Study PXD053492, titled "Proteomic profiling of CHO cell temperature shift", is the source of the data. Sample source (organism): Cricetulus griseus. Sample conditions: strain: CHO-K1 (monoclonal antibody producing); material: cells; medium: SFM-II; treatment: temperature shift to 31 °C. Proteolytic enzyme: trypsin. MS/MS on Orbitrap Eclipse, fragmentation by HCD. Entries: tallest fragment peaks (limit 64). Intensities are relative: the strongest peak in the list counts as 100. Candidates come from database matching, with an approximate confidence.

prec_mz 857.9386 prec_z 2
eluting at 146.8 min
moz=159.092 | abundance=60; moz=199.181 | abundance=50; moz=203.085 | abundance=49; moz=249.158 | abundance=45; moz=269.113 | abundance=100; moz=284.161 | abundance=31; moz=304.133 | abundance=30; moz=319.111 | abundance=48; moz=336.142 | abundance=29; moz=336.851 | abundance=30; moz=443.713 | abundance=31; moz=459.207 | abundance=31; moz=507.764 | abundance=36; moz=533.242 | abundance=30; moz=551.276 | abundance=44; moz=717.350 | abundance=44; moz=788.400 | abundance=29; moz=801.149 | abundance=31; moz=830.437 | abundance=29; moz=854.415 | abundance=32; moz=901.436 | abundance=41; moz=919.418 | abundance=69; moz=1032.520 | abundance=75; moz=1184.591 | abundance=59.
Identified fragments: y2 +YS (269.113), b2 +AM (203.085), b3 +T (304.133), b6 +TGA (533.242), b9 +IAA (788.400), b11 +ML (1032.520), b10-18 (901.436)
Shortlist:
* AMTTGAIAAMLSTILYS, probability 0.90
Formula: C75H127N17O24S2
Theoretical neutral mass: 1713.8681 Da
Precursor error: -3.2 ppm
Matched intensity: 34%
Cleavages seen: 6 of 16
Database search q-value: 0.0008
Observed mass: 1713.863 Da
Cleavage: one end was not made by the enzyme